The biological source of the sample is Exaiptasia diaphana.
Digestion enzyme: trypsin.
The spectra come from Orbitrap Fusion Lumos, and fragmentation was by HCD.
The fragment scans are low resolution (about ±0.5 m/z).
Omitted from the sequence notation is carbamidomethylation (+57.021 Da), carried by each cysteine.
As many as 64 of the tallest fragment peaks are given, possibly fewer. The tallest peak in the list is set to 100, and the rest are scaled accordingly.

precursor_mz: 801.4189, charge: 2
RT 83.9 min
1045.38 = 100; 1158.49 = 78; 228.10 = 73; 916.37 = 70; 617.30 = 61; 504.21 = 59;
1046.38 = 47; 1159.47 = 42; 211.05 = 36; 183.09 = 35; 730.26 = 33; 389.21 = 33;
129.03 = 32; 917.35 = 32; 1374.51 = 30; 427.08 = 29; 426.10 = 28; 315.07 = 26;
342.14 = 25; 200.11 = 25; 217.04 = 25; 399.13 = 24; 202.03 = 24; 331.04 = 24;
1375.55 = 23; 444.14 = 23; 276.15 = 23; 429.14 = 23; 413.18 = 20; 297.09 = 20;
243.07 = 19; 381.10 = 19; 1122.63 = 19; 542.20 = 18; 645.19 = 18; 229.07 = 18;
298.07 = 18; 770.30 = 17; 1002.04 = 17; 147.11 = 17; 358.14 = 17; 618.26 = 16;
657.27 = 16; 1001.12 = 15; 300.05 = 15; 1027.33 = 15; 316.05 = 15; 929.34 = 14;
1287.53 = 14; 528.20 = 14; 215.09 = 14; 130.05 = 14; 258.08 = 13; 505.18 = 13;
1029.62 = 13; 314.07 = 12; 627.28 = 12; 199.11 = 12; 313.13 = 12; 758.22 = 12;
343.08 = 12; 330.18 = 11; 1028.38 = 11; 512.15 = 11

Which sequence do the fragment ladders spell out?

The uncharged mass of the precursor at m/z 801.4189 (2+) is 1600.823 Da.

y series read C-terminus first; origin at water plus a proton (19.018):
y1 147.11: +128.09 = K/Q
y2 276.15: +129.04 = E
y3 389.21: +113.06 = L/I
y4 504.21: +115.00 = D
y5 617.30: +113.09 = L/I
y6 730.26: +112.96 = L/I
y? 916.37: +186.11 = tentatively W, or A + D, or E + G, or S + V, order unknown
y? 1045.38: +129.01 = E
y? 1158.49: +113.11 = L/I
y? 1287.53: +129.04 = E
y? 1374.51: +86.98 = S
Taking the last y ion from MH+ leaves 227.32 = tentatively A + R, or K/Q + V, or L/I + N, order unknown

b series, N-terminal end first, starting from the mass of a proton (1.007):
b2 228.10: +227.09 = tentatively A + R, or K/Q + V, or L/I + N, order unknown
b3 315.07: +86.97 = S
b4 444.14: +129.07 = E

The steps fix (227.09 Da)SELE(186.11 Da)LLDLE(K/Q), where a mass stands for residues that they leave open. L stands for leucine or isoleucine, which have the same mass.

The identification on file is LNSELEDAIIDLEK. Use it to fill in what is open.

Gap 227.09 -> LN (227.127)
Gap 186.11 -> DA (186.064)
Calculated mass 1600.820 Da; observed 1600.823 Da.

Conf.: confident, 99%
Ion assignments: 129.03 is y1-H2O | 147.11 is y1 | 200.11 is a2 | 211.05 is b2-NH3 | 228.10 is b2 | 258.08 is y2-H2O | 276.15 is y2 | 297.09 is b3-H2O | 315.07 is b3 | 389.21 is y3 | 426.10 is b4-H2O | 427.08 is b4-NH3 | 444.14 is b4 | 504.21 is y4 | 505.18 is y4 isotope | 617.30 is y5 | 618.26 is y5 isotope | 730.26 is y6 | 916.37 is y8 | 917.35 is y8 isotope | 1045.38 is y9 | 1046.38 is y9 isotope | 1158.49 is y10 | 1159.47 is y10 isotope | 1287.53 is y11 | 1374.51 is y12 | 1375.55 is y12 isotope